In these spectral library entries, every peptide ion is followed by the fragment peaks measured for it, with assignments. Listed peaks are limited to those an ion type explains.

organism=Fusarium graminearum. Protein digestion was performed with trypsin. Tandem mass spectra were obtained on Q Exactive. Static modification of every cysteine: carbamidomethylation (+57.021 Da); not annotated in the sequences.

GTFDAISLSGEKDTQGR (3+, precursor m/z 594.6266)
(131.082,20) = a(2)
(141.066,5) = b(2)-H2O
(157.134,11) = int. AI-CO
(159.077,20) = b(2)
(173.129,20) = int. IS-CO
(175.119,7) = y(1)
(185.129,6) = int. AI
(187.072,9) = int. DA
(201.124,11) = int. IS
(232.141,5) = y(2)
(235.107,12) = int. FD-CO
(254.150,6) = int. AIS-H2O
(263.103,35) = int. FD
(272.161,8) = int. AIS
(288.133,13) = b(3)-H2O
(300.156,8) = int. DAI
(334.140,26) = int. FDA
(352.688,5) = y(6)^2
(360.199,6) = y(3)
(364.152,5) = int. TFD
(387.189,8) = int. DAIS
(403.161,6) = b(4)-H2O
(421.172,7) = b(4)
(445.721,12) = y(8)^2
(461.248,30) = y(4)
(480.232,7) = y(9)-H2O^2
(489.237,38) = y(9)^2
(492.212,5) = b(5)
(545.780,24) = y(10)^2
(576.274,21) = y(5)
(580.290,7) = y(11)-H2O^2
(589.295,100) = y(11)^2
(645.837,50) = y(12)^2
(681.357,46) = y(13)^2
(704.372,22) = y(6)
(729.863,5) = y(14)-H2O^2
(738.870,39) = y(14)^2
(812.406,22) = y(15)^2
(833.408,12) = y(7)
(890.433,45) = y(8)
(959.459,4) = y(9)-H2O
(960.443,4) = y(9)-NH3
(977.468,86) = y(9)
(1090.550,20) = y(10)
(1159.573,4) = y(11)-H2O
(1177.584,49) = y(11)
Chance of being right: 0.99

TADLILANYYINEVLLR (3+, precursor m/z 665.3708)
(145.098,22) = a(2)
(173.093,17) = b(2)
(175.120,22) = y(1)
(186.087,9) = int. AN
(199.181,11) = int. LI-CO
(201.124,13) = int. DL-CO
(227.176,11) = int. LI
(229.119,14) = int. DL
(244.093,7) = int. NE
(250.119,10) = int. NY-CO
(271.178,10) = y(2)-NH3
(278.115,6) = int. NY
(288.119,51) = b(3)
(288.204,22) = y(2)
(299.172,9) = int. LAN
(342.202,10) = int. DLI
(343.161,8) = int. NEV
(357.179,6) = int. INE
(373.209,8) = a(4)
(383.192,8) = b(4)-H2O
(384.261,6) = y(3)-NH3
(401.203,28) = b(4)
(401.287,26) = y(3)
(456.244,6) = int. INEV
(496.278,11) = b(5)-H2O
(500.358,33) = y(4)
(514.286,22) = b(5)
(609.365,8) = b(6)-H2O
(627.371,9) = b(6)
(629.403,27) = y(5)
(680.398,9) = b(7)-H2O
(726.418,10) = y(6)-NH3
(743.444,100) = y(6)
(794.442,6) = b(8)-H2O
(795.432,9) = b(8)-NH3
(812.454,6) = b(8)
(839.496,12) = y(7)-NH3
(856.527,86) = y(7)
(975.517,12) = b(9)
(1002.563,5) = y(8)-NH3
(1019.590,46) = y(8)
(1182.655,13) = y(9)
(1296.690,9) = y(10)
(1367.731,11) = y(11)
Chance of being right: 0.99